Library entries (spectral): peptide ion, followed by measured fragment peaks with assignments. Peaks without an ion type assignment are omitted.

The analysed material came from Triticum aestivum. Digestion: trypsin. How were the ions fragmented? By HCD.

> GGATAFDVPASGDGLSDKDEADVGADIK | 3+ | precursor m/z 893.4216
x=120.081 y=31 (immonium F)
x=129.103 y=56 (y1-H2O)
x=130.087 y=14 (y1-NH3)
x=145.097 y=10 (internal AT-CO)
x=147.113 y=35 (y1)
x=155.082 y=10 (internal AT-H2O)
x=169.098 y=11 (internal PA)
x=173.092 y=21 (internal AT)
x=173.130 y=9 (internal LS-CO)
x=186.088 y=19 (b3)
x=201.124 y=10 (internal LS)
x=256.131 y=9 (internal PAS)
x=260.197 y=45 (y2)
x=263.105 y=12 (internal FD)
x=269.125 y=24 (b4-H2O)
x=287.136 y=18 (b4)
x=313.153 y=12 (internal PASG)
x=334.140 y=19 (internal AFD)
x=340.162 y=36 (b5-H2O)
x=358.174 y=19 (b5)
x=375.225 y=12 (y3)
x=428.178 y=20 (internal PASGD)
x=435.190 y=9 (internal TAFD)
x=503.287 y=16 (y5)
x=602.360 y=28 (y6)
x=701.328 y=13 (b8-H2O)
x=717.375 y=9 (y7)
x=788.406 y=9 (y8)
x=896.424 y=18 (y18++)
x=917.451 y=12 (y9)
x=971.454 y=18 (y20-H2O++)
x=980.465 y=100 (y20++)
x=1029.993 y=23 (y21++)
x=1161.052 y=13 (y23++)
x=1275.609 y=9 (y12)
x=1362.643 y=17 (y13)
x=1532.717 y=14 (y15)
How sure: high, 99%

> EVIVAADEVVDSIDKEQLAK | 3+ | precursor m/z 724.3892
x=129.102 y=100 (y1-H2O)
x=130.086 y=37 (y1-NH3)
x=147.113 y=43 (y1)
x=200.140 y=12 (y2-H2O)
x=201.124 y=89 (a2)
x=211.107 y=13 (b2-H2O)
x=218.149 y=19 (y2)
x=229.119 y=66 (b2)
x=258.107 y=15 (internal AAD)
x=316.114 y=14 (internal ADE)
x=342.201 y=19 (b3)
x=344.145 y=13 (internal DEV)
x=387.147 y=11 (internal AADE)
x=415.180 y=16 (internal ADEV)
x=716.422 y=13 (y6)
x=830.419 y=12 (y15++)
x=830.923 y=15 (y15++ iso1)
x=865.945 y=26 (y16++)
x=915.467 y=12 (y17++)
x=1031.553 y=18 (y9)
x=1146.603 y=38 (y10)
x=1245.685 y=32 (y11)
x=1344.717 y=12 (y12)
How sure: high, 99%

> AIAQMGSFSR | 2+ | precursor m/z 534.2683
x=112.087 y=2 (immonium R-NH3)
x=120.081 y=4 (immonium F)
x=157.134 y=100 (a2)
x=158.093 y=3 (y1-NH3)
x=172.109 y=2 (internal AQ-CO)
x=175.119 y=12 (y1)
x=185.129 y=48 (b2)
x=200.104 y=25 (internal AQ)
x=245.126 y=5 (y2-NH3)
x=256.167 y=8 (b3)
x=262.152 y=3 (y2)
x=313.189 y=2 (internal IAQ)
x=331.147 y=2 (internal AQM)
x=384.222 y=2 (b4)
x=392.196 y=2 (y3-NH3)
x=397.685 y=11 (y7-H2O++)
x=409.223 y=6 (y3)
x=496.254 y=5 (y4)
x=536.252 y=3 (y5-NH3)
x=553.274 y=49 (y5)
x=666.301 y=2 (y6-H2O)
x=667.289 y=4 (y6-NH3)
x=684.315 y=62 (y6)
x=794.364 y=3 (y7-H2O)
x=795.346 y=17 (y7-NH3)
x=812.374 y=26 (y7)
x=865.397 y=3 (y8-H2O)
x=883.411 y=79 (y8)
How sure: high, 99%

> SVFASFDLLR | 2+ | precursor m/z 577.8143
x=120.081 y=100 (immonium F)
x=158.094 y=3 (y1-NH3)
x=159.114 y=44 (a2)
x=169.098 y=2 (b2-H2O)
x=175.119 y=18 (y1)
x=187.108 y=15 (b2)
x=191.118 y=10 (internal FA-CO)
x=207.114 y=3 (internal SF-CO)
x=219.113 y=5 (internal FA)
x=227.177 y=2 (internal LL)
x=235.108 y=3 (internal SF)
x=271.179 y=3 (y2-NH3)
x=288.206 y=3 (y2)
x=334.179 y=2 (b3)
x=401.289 y=10 (y3)
x=516.317 y=3 (y4)
x=663.380 y=5 (y5)
x=750.418 y=23 (y6)
x=821.453 y=21 (y7)
x=968.524 y=26 (y8)
How sure: high, 99%

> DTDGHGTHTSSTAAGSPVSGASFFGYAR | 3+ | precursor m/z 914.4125
x=110.072 y=9 (immonium H)
x=120.081 y=5 (immonium F)
x=136.077 y=8 (immonium Y)
x=169.134 y=39 (internal PV-CO)
x=175.120 y=11 (y1)
x=185.094 y=6 (internal SP)
x=197.129 y=15 (internal PV)
x=216.099 y=5 (internal AGS)
x=284.162 y=14 (internal SPV)
x=461.686 y=6 (b9++)
x=466.244 y=9 (y4)
x=496.198 y=6 (b10-H2O++)
x=505.205 y=8 (b10++)
x=526.193 y=5 (b5)
x=539.716 y=8 (b11-H2O++)
x=548.722 y=6 (b11++)
x=590.239 y=38 (b12-H2O++)
x=599.244 y=13 (b12++)
x=613.308 y=8 (y5)
x=625.758 y=32 (b13-H2O++)
x=629.818 y=13 (y12++)
x=634.762 y=17 (b13++)
x=661.278 y=6 (b14-H2O++)
x=670.281 y=20 (b14++)
x=684.264 y=7 (b7)
x=689.790 y=11 (b15-H2O++)
x=698.794 y=11 (b15++)
x=733.302 y=27 (b16-H2O++)
x=742.300 y=12 (b16++)
x=760.375 y=12 (y6)
x=790.821 y=5 (b17++)
x=821.323 y=8 (b8)
x=847.415 y=28 (y7)
x=918.458 y=12 (y8)
x=922.371 y=7 (b9)
x=975.468 y=43 (y9)
x=1062.502 y=100 (y10)
x=1161.566 y=22 (y11)
x=1258.622 y=76 (y12)
x=1268.518 y=7 (b13)
x=1339.556 y=9 (b14)
x=1345.653 y=11 (y13)
x=1396.580 y=8 (b15)
x=1402.662 y=20 (y14)
x=1465.586 y=15 (b16-H2O)
x=1473.710 y=6 (y15)
x=1483.608 y=11 (b16)
How sure: high, 99%

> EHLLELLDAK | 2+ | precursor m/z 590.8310
x=110.071 y=80 (immonium H)
x=129.103 y=100 (y1-H2O)
x=130.087 y=35 (y1-NH3)
x=147.113 y=60 (y1)
x=200.139 y=22 (y2-H2O)
x=201.124 y=25 (y2-NH3)
x=218.150 y=60 (y2)
x=249.099 y=76 (b2-H2O)
x=267.109 y=89 (b2)
x=300.157 y=20 (internal LDA)
x=333.180 y=24 (y3)
x=356.221 y=23 (internal LLE)
x=362.184 y=30 (b3-H2O)
x=380.193 y=38 (b3)
x=688.399 y=22 (y6)
x=801.477 y=44 (y7)
x=914.560 y=36 (y8)
How sure: high, 99%